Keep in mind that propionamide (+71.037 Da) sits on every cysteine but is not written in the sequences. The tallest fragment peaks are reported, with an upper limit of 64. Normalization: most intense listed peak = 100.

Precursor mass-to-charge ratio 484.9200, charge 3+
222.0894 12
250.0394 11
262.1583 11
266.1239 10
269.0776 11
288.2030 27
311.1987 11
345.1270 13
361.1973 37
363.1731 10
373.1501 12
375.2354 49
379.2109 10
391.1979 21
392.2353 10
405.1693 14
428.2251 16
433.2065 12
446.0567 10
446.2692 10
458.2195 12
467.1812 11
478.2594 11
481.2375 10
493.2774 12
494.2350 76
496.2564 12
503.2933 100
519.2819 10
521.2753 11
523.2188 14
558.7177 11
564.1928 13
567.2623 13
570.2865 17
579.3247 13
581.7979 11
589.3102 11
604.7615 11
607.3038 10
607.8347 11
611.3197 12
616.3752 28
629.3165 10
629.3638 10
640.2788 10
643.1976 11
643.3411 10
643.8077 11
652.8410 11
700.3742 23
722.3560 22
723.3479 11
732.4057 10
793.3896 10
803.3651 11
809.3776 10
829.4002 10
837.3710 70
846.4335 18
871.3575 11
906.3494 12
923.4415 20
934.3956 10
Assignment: HQLDIDDLQSIR (secure)
Modifications: none; Molecular formula: C61H101N19O22; Monoisotopic mass: 1451.7369 Da; Intensity explained: 45%; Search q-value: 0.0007; Precursor neutral mass: 1451.738 Da; Cleavage: one end was not made by the enzyme
Annotation:
- 288.2030: y2
- 375.2354: y3
- 503.2933: y4
- 616.3752: y5
- 846.4335: y7
- 266.1239: b2
- 379.2109: b3
- 494.2350: b4
- 722.3560: b6
- 837.3710: b7
- 829.4002: y7-17
- 361.1973: b3-18
- 589.3102: b5-18
- 809.3776: a7

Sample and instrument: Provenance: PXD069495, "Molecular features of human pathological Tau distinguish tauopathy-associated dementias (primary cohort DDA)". Sample origin: Homo sapiens. Conditions of this sample: material: cerebral cortex; clinical group: Alzheimer disease; extract: sarkosyl-insoluble fraction. Enzyme used for proteolysis: trypsin. Data acquired on timsTOF Pro.